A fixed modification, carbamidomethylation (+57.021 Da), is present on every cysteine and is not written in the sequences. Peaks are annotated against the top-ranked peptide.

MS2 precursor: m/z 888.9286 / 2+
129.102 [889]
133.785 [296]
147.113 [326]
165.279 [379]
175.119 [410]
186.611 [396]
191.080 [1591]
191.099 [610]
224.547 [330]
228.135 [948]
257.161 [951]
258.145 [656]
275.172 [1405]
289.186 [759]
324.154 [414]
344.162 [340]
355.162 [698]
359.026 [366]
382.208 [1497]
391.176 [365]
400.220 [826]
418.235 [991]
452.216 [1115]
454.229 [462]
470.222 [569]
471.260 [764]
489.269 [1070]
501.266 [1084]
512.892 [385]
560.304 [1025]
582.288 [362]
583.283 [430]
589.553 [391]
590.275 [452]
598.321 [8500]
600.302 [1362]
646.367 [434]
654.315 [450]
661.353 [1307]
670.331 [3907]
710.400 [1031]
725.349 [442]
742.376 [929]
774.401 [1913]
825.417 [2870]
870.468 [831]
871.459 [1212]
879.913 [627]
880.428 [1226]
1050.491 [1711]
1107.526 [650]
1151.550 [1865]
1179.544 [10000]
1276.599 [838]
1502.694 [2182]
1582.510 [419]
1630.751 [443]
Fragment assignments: 147.113 y1 +K, 275.172 y2 +Q, 501.266 y4 +PE, 598.321 y5 +P, 1107.526 y10, 670.331 b6, 1050.491 b10, 1179.544 b11 +E, 590.275 b11 2+, 1276.599 b12 +P, 1502.694 b14 +PE, 1630.751 b15 +Q, 129.102 y1-H2O, 257.161 y2-H2O, 258.145 y2-NH3, 1151.550 a11, 880.428 precursor-NH3 2+, 324.154 int EPP, 355.162 int PEQ, 452.216 int PPEQ
Putative IDs: {"AGQQERPGPEEPPEQK": "90%"}
Modified residues: none
Elemental formula: C74H117N23O28
Matched intensity: 57%
Bond coverage: 6 of 15
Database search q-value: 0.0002
Source protein: Methylated-DNA--protein-cysteine methyltransferase (ogt2, A0ABY3ZAY3)
Position in protein: 13-28
Precursor neutral mass: 1775.843 Da
Residues whose order the peaks leave open: A1-R6, P7-E10, P13-E14

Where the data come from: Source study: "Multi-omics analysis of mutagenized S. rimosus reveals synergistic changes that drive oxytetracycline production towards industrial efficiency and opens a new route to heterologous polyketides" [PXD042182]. Organism(s): Streptomyces rimosus subsp. rimosus. The sample: material: cells. Digestion of the proteins employed trypsin. These spectra were measured on Q Exactive HF. The software merged each recognised isotope cluster into one peak at charge 1.